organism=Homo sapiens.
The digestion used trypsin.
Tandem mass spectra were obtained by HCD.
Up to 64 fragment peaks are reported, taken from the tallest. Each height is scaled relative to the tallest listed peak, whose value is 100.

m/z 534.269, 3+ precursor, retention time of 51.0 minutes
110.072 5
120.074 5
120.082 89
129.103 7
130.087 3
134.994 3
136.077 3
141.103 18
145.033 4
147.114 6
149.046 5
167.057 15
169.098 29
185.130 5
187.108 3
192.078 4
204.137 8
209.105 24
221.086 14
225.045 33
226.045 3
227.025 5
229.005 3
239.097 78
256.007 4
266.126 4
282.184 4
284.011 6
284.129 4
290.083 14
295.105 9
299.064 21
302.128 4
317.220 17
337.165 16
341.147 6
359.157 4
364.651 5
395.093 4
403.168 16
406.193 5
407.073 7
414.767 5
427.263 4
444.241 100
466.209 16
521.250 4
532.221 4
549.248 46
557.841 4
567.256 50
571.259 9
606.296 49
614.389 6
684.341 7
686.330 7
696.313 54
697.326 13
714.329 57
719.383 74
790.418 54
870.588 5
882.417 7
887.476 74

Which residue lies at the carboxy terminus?
Residue: lysine (K).

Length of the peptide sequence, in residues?
It has 14 residues.

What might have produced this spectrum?
AHQETFPALC[Carbamidomethyl]Q[Deamidated]LGK, high, 99%

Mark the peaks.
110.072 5 immonium H
120.074 5 n/a
120.082 89 immonium F
129.103 7 y1-H2O
130.087 3 y1-NH3
134.994 3 n/a
136.077 3 n/a
141.103 18 internal PA-CO
145.033 4 n/a
147.114 6 y1
149.046 5 n/a
167.057 15 n/a
169.098 29 internal PA
185.130 5 internal AL
187.108 3 y2-NH3
192.078 4 n/a
204.137 8 y2
209.105 24 b2
221.086 14 n/a
225.045 33 n/a
226.045 3 n/a
227.025 5 n/a
229.005 3 n/a
239.097 78 n/a
256.007 4 n/a
266.126 4 internal HQ
282.184 4 internal PAL
284.011 6 n/a
284.129 4 b5 2+
290.083 14 internal C[Carbamidomethyl]Q[Deamidated]
295.105 9 n/a
299.064 21 n/a
302.128 4 n/a
317.220 17 y3
337.165 16 b3
341.147 6 internal QET-H2O
359.157 4 internal QET
364.651 5 n/a
395.093 4 n/a
403.168 16 internal LC[Carbamidomethyl]Q[Deamidated]
406.193 5 b7 2+
407.073 7 n/a
414.767 5 n/a
427.263 4 n/a
444.241 100 y8 2+
466.209 16 b4
521.250 4 n/a
532.221 4 n/a
549.248 46 b5-H2O
557.841 4 n/a
567.256 50 b5
571.259 9 internal PALC[Carbamidomethyl]Q[Deamidated]
606.296 49 y5
614.389 6 n/a
684.341 7 internal PALC[Carbamidomethyl]Q[Deamidated]L
686.330 7 a6
696.313 54 b6-H2O
697.326 13 n/a
714.329 57 b6
719.383 74 y6
790.418 54 y7
870.588 5 n/a
882.417 7 b8
887.476 74 y8

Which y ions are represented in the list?
y1, y2, y3, y5, y6, y7 and y8.

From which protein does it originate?
Retinoic acid receptor alpha (RARA, P10276), residues 194 to 207.

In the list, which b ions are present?
b2, b3, b4, b5, b6, b7 and b8.